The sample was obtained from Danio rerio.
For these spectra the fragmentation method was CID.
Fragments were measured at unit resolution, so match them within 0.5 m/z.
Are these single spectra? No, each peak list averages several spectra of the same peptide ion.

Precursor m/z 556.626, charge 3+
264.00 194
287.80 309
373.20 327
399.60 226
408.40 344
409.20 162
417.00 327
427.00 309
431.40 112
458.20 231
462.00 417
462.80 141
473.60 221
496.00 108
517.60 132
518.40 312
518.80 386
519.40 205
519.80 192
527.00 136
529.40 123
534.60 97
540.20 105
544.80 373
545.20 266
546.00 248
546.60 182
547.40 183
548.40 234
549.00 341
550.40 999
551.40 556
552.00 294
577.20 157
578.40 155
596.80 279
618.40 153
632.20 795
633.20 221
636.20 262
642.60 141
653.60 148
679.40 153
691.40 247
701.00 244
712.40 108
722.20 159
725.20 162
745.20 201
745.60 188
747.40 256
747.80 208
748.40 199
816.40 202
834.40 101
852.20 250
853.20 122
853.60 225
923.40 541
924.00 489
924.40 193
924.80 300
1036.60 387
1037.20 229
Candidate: ISFEEFVAISQELR
Estimated probability: 99%
Modified residues: none | Share of listed intensity explained: 36% | Cleavages seen: 8 of 13 | Order not shown by the fragments: I1-F6
Peak identities: [(287.80, "y2"), (373.20, "y6²⁺"), (408.40, "y7²⁺"), (417.00, "y3"), (427.00, "b7²⁺"), (458.20, "y8²⁺"), (462.00, "b8²⁺"), (518.80, "b9²⁺"), (545.20, "y4"), (632.20, "y5"), (633.20, "y5 M+1"), (745.20, "y6"), (747.40, "b13²⁺"), (816.40, "y7"), (852.20, "b7"), (853.20, "b7 M+1"), (923.40, "b8"), (1036.60, "b9")]